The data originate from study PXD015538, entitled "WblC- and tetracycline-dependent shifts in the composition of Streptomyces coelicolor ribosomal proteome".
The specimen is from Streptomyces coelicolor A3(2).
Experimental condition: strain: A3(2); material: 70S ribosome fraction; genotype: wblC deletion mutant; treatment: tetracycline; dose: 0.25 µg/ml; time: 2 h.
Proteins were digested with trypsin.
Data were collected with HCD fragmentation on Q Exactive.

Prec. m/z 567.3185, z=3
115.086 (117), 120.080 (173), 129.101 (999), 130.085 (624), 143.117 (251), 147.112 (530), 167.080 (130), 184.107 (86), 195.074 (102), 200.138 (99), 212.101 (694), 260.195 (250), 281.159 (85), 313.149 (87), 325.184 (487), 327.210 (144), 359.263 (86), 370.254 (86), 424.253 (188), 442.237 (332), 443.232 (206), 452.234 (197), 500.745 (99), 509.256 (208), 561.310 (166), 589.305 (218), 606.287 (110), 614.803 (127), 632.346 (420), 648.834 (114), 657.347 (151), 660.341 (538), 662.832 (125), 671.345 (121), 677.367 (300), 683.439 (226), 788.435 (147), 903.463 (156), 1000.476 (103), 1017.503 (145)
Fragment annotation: immonium F (120.080), y1-H2O (129.101), y1-NH3 (130.085), a2 (143.117), y1 (147.112), internal NP-CO (184.107), internal AK (200.138), internal NP (212.101), y2 (260.195), internal PNL (325.184), b3 (327.210), y3 (359.263), internal PNLV (424.253), b4 (442.237), b8-H2O²⁺ (443.232), b8²⁺ (452.234), b9-NH3²⁺ (500.745), b9²⁺ (509.256), p-H2O³⁺ (561.310), b5 (589.305), b11-NH3²⁺ (606.287), b11²⁺ (614.803), a6 (632.346), b6 (660.341), b12-NH3²⁺ (662.832), b12²⁺ (671.345), y6 (683.439), b7 (788.435), b8 (903.463), b9-NH3 (1000.476), b9 (1017.503)
ID: GLRDFAKDNPNLVIK
How sure: 0.99
PTMs: none; Elemental formula: C76H126N22O22; Monoisotopic mass: 1698.9417 Da; Error: -4.7 ppm; Intensity explained: 88%; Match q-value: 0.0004; From protein: Large ribosomal subunit protein uL10 (rplJ, P41103); Location: 92-106